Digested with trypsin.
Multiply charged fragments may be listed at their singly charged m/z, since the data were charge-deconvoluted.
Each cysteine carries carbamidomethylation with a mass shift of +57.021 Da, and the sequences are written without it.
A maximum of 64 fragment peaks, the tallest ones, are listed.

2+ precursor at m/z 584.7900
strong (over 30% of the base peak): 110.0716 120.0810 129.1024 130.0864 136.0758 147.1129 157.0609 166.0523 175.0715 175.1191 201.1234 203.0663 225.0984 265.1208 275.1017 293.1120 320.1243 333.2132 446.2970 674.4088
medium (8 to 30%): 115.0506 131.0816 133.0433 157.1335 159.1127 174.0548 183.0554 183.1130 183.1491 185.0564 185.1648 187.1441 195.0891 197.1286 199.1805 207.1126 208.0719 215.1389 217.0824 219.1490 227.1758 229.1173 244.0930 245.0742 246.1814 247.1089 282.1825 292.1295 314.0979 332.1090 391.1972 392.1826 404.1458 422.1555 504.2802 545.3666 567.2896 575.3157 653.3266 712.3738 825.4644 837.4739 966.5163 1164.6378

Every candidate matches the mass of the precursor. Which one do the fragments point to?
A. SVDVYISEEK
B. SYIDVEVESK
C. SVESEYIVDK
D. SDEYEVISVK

Answer: D
Matched b and y ions: 1 for A, 1 for B, 1 for C and 10 for D.

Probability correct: 99%
Labelled peaks: 129.10 y1-H2O | 130.09 y1-NH3 | 136.08 immonium Y | 147.11 y1 | 175.07 a2 | 185.06 b2-H2O | 203.07 b2 | 246.18 y2 | 314.10 b3-H2O | 332.11 b3 | 333.21 y3 | 392.18 int. YEV | 404.15 int. EYE-H2O | 422.16 int. EYE | 446.30 y4 | 545.37 y5 | 674.41 y6 | 837.47 y7 | 966.52 y8